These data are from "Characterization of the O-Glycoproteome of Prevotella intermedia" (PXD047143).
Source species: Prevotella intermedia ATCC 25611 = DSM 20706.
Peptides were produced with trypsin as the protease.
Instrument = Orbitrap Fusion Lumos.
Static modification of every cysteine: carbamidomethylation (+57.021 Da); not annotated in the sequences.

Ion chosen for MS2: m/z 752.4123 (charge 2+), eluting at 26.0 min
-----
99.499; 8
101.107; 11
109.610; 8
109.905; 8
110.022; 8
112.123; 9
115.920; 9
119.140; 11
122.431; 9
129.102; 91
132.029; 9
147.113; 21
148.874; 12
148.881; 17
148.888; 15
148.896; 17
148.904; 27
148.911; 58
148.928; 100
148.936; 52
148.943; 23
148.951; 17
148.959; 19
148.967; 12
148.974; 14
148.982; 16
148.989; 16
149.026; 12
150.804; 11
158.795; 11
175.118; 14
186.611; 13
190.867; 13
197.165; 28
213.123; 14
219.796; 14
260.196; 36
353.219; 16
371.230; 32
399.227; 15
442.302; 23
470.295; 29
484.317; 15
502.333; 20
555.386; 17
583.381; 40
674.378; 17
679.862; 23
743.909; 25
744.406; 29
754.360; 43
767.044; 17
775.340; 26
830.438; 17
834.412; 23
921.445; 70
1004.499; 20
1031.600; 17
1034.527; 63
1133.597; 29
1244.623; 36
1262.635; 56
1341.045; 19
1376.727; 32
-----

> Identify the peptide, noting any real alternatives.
{"KLEVLSCGDNKLK": "99%"}

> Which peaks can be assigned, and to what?
a1 (101.107) | y1-H2O (129.102) | y1 (147.113) | y2 (260.196) | b3-H2O (353.219) | b3 (371.230) | a4 (442.302) | b4 (470.295) | y4 (502.333) | a5 (555.386) | b5 (583.381) | y6 (674.378) | b7 (830.438) | y7 (834.412) | y8 (921.445) | y9 (1034.527) | y10 (1133.597) | b11 (1244.623) | y11 (1262.635)

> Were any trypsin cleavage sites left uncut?
Yes; the enzyme missed 2, after K1 and K11.

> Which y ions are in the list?
y1, y2, y4, y6, y7, y8, y9, y10 and y11.

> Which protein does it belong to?
Leucine rich repeat protein (PIOMA14_I_1926, A0A0T7AN74), residues 601 to 613; the same sequence is also encoded elsewhere (other genes: 11).